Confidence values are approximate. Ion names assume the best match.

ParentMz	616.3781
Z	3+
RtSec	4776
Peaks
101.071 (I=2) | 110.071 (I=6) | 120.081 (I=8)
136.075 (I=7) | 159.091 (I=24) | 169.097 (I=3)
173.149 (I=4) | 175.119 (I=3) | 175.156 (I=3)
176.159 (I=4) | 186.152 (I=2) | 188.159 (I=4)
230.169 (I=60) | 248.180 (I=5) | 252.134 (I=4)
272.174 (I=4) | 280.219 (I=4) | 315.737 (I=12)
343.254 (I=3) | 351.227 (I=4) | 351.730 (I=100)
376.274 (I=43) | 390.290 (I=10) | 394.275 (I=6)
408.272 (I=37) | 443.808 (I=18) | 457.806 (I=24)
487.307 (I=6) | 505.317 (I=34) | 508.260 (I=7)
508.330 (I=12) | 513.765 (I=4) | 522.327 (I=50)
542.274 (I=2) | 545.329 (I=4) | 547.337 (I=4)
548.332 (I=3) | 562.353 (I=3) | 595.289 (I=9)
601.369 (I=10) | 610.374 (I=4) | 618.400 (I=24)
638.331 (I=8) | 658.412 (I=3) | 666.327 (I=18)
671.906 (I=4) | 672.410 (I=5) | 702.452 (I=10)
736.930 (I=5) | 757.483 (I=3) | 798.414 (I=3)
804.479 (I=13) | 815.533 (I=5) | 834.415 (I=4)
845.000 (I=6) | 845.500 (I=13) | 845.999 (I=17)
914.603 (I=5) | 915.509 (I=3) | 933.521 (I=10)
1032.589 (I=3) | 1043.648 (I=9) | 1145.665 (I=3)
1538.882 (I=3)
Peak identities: 376.274 is y1 +K[+229.1629], 505.317 is y2 +E, 618.400 is y3 +L, 804.479 is y4 +W, 933.521 is y5 +E, 1032.589 is y6 +V, 1145.665 is y7 +L, 702.452 is b2 +[+229.1629]-K[+229.1629]D, 351.730 is b2^2+, 815.533 is b3 +L, 408.272 is b3^2+, 914.603 is b4 +V, 457.806 is b4^2+, 1043.648 is b5 +E, 522.327 is b5^2+, 671.906 is b7^2+ +WL, 487.307 is y2-H2O, 601.369 is y3-NH3, 915.509 is y5-H2O, 610.374 is precursor-H2O^3+, 159.091 is imm. W, 230.169 is cleaved tag, 672.410 is b7^2+ M+1
Interpretation: [+229.1629]-K[+229.1629]DLVEWLEK[+229.1629] (99%)
Modified residues: a TMT 6/10/11-plex tag on the N-terminus, a TMT 6/10/11-plex tag on K1 and a TMT 6/10/11-plex tag on K9 | Molecular formula: C78[13C]12H146N15[15N]3O22 | Calculated mass: 1846.1173 Da | Mass error: -2.6 ppm | Matched intensity: 66% | Bonds covered: 7 of 8 | Measured neutral mass: 1846.112 Da | Cleavage: one end was not made by the enzyme

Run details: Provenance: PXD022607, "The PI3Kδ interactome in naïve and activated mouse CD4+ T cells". This sample is of Mus musculus origin. The digestion used trypsin. Spectra were acquired by HCD fragmentation; the instrument was Q Exactive Plus.